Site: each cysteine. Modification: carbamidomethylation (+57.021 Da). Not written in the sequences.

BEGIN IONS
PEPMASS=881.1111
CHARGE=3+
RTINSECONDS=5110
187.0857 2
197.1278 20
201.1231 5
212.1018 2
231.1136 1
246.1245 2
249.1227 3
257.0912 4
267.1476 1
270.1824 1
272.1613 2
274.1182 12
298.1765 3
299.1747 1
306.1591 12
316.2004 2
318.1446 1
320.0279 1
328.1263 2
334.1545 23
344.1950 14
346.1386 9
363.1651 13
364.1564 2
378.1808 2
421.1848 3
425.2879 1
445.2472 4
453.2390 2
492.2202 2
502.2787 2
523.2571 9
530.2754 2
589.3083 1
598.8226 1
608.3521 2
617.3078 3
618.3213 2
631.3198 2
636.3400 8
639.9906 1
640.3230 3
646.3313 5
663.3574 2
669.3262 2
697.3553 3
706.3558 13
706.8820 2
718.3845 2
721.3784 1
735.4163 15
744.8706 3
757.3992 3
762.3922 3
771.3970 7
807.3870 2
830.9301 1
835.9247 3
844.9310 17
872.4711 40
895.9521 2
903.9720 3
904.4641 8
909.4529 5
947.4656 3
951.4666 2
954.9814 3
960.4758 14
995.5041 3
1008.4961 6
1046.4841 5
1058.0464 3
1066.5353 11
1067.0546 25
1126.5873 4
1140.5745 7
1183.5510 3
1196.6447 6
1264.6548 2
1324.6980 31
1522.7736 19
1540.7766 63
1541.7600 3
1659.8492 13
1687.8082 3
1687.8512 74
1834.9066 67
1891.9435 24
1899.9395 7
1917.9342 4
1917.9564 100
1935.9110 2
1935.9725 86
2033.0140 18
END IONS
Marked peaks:
| m/z | ion |
|---|---|
| 363.1651 | y3 |
| 706.3558 | y6 |
| 201.1231 | b2 |
| 272.1613 | b3 |
| 523.2571 | b5 |
| 636.3400 | b6 |
| 735.4163 | b7 |
| 872.4711 | b8 |
| 1196.6447 | b11 |
| 598.8226 | b11^2 |
| 1324.6980 | b12 |
| 1540.7766 | b14 |
| 1687.8512 | b15 |
| 1834.9066 | b16 |
| 1935.9725 | b17 |
| 2033.0140 | b18 |
| 1066.5353 | b19^2 |
| 492.2202 | y4-H2O |
| 1541.7600 | y13-NH3 |
| 718.3845 | b7-NH3 |
| 1522.7736 | b14-H2O |
| 762.3922 | b14-NH3^2 |
| 835.9247 | b15-NH3^2 |
| 909.4529 | b16-NH3^2 |
| 1917.9564 | b17-H2O |
| 1008.4961 | b18-NH3^2 |
| 1058.0464 | b19-NH3^2 |
| 608.3521 | a6 |
| 1659.8492 | a15 |
| 197.1278 | internal PV |
| 212.1018 | internal PN |
| 231.1136 | internal FT-H2O |
| 246.1245 | internal WS-CO |
| 249.1227 | internal FT |
| 274.1182 | internal WS |
| 298.1765 | internal TPV |
| 306.1591 | internal FW-CO |
| 334.1545 | internal FW |
| 344.1950 | internal PVF |
| 421.1848 | internal FWS |
| 530.2754 | internal PVFW |
| 617.3078 | internal PVFWS |
ID: TVANHIVHPNLQSEFFTPVFWSA - 99%
Modifications: none; Formula: C125H177N31O33; Mass error: -0.4 ppm; Share of listed intensity explained: 77%; Protein match: Rieske domain-containing protein (SMACR_09295, A0A8S9A1D5); Position in protein: 494-516; Specificity: one end was not made by the enzyme

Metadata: Sample: Sordaria macrospora. Conditions of this sample: strain: R19027 (wild type); genotype: wild type; genome: PRJNA391581; material: mycelium; time: 7 days; medium: BMM liquid medium; method: trypsin digestion, pH 8. enzyme=trypsin.